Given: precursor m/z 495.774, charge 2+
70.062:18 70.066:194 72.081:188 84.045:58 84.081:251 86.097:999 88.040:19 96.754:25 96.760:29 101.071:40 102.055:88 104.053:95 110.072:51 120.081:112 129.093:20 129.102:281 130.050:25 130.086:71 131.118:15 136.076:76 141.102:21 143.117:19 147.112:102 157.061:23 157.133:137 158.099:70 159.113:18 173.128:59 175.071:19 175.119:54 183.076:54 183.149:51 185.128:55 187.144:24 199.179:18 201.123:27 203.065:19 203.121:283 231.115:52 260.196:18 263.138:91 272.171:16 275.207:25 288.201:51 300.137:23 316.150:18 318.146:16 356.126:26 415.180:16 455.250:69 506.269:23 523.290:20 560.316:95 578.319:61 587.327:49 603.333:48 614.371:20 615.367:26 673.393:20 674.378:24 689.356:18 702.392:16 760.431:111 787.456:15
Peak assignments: 175.119 [y1 +R], 560.316 [y5], 673.393 [y6 +I], 760.431 [y7 +S], 231.115 [b2 +MV], 318.146 [b3 +S], 300.137 [b3-H2O], 203.121 [a2], 173.128 [internal SI-CO], 201.123 [internal SI], 72.081 [immonium V], 86.097 [immonium L/I], 104.053 [immonium M]
Candidate: MVSILNTGR
How sure: 0.95
Mods: none
Calculated monoisotopic mass: 989.5328 Da
Cleavages seen: 4 of 8
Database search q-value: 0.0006
Precursor neutral mass: 989.533 Da

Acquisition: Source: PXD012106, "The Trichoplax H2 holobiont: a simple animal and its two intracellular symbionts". Sample origin: Trichoplax sp. H2. Sample details: material: whole animals. Cleavage enzyme: trypsin. Tandem mass spectra were obtained on Q Exactive by means of HCD fragmentation.